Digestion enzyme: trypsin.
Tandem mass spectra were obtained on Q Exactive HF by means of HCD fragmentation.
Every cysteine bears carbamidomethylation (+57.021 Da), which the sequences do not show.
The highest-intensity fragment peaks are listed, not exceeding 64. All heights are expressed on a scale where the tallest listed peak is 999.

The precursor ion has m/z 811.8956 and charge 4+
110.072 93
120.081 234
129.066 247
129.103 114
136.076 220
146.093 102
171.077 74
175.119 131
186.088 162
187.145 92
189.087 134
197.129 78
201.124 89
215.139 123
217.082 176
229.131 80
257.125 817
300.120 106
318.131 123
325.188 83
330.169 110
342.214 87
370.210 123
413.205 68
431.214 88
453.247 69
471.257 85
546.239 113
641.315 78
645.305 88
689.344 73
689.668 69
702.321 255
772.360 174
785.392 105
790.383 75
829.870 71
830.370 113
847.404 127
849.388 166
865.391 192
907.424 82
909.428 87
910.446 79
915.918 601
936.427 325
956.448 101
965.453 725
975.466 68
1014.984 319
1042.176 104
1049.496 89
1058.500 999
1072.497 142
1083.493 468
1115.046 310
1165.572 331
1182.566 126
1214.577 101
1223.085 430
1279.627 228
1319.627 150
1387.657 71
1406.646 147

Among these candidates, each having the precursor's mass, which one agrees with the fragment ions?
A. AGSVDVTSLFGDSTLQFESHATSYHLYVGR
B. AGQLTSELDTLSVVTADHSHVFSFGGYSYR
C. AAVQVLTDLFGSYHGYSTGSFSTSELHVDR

B - AGQLTSELDTLSVVTADHSHVFSFGGYSYR. For the b and y ions, the match counts are 4 for A, 25 for B and 3 for C.

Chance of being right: 0.99
Matched peaks: {"110.072": "imm. H", "120.081": "imm. F", "129.066": "b2", "136.076": "imm. Y", "171.077": "TS-H2O internal", "175.119": "y1", "186.088": "GQ internal", "187.145": "LT-CO internal", "189.087": "TS internal", "197.129": "LT-H2O internal", "201.124": "LS internal", "215.139": "LT internal", "217.082": "SE internal", "229.131": "a3", "257.125": "b3", "300.120": "TSE-H2O internal", "318.131": "TSE internal", "330.169": "SEL internal", "342.214": "a4", "370.210": "b4", "431.214": "LTSE internal", "453.247": "b5-H2O", "471.257": "b5", "645.305": "y5", "702.321": "y6", "772.360": "y13^2", "829.870": "y14^2", "830.370": "y14^2 13C", "849.388": "y7", "865.391": "y15^2", "915.918": "y16^2", "936.427": "y8", "956.448": "y17-H2O^2", "965.453": "y17^2", "1014.984": "y18^2", "1049.496": "y19-H2O^2", "1058.500": "y19^2", "1083.493": "y9", "1115.046": "y20^2", "1165.572": "y21^2", "1182.566": "y10", "1214.577": "y22-NH3^2", "1223.085": "y22^2", "1279.627": "y23^2", "1319.627": "y11", "1387.657": "y25^2", "1406.646": "y12"}